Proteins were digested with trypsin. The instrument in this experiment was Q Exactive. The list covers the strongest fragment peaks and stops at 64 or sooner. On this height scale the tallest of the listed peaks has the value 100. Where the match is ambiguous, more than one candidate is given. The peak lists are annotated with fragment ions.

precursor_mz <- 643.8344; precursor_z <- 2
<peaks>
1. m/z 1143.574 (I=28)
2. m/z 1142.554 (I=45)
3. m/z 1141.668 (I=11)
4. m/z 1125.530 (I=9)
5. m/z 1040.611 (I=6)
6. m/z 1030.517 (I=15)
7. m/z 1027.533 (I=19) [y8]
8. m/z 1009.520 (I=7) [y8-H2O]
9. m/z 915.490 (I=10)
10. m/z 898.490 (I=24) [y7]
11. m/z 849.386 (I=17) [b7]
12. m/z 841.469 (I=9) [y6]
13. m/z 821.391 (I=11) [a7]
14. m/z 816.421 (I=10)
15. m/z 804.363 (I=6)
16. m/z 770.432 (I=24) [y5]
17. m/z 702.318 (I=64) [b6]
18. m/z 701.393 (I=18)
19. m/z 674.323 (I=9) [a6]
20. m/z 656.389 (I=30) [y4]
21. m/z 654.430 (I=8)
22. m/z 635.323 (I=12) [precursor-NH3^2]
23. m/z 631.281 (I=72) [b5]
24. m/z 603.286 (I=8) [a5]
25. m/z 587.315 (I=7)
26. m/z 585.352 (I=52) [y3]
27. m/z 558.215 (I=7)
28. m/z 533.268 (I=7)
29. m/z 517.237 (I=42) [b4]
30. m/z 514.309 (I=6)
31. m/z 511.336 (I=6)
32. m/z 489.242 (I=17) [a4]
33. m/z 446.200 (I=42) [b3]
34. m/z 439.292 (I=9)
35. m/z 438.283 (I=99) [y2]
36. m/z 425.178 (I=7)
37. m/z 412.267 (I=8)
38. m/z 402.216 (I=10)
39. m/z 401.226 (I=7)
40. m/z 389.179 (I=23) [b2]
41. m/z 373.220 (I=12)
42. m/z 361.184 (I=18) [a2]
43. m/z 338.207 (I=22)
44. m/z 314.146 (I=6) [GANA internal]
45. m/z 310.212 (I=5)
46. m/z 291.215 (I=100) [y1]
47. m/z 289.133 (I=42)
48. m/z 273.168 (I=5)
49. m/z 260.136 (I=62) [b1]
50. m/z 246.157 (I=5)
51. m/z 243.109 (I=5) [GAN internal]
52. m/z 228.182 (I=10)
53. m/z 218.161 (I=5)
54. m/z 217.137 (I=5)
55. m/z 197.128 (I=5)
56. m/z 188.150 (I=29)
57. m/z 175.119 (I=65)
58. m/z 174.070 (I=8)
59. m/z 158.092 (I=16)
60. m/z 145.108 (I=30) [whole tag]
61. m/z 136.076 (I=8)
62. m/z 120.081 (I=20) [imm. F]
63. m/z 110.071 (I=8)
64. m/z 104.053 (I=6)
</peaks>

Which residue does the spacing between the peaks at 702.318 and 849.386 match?
They sit 147.068 apart, and that matches phenylalanine (F) (residue mass 147.068).

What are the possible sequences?
  [+144.1021]-DEGANAFFK[+144.1021] - 0.99

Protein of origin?
ADP/ATP translocase 1 (Slc25a4, P48962), residues 264 to 272.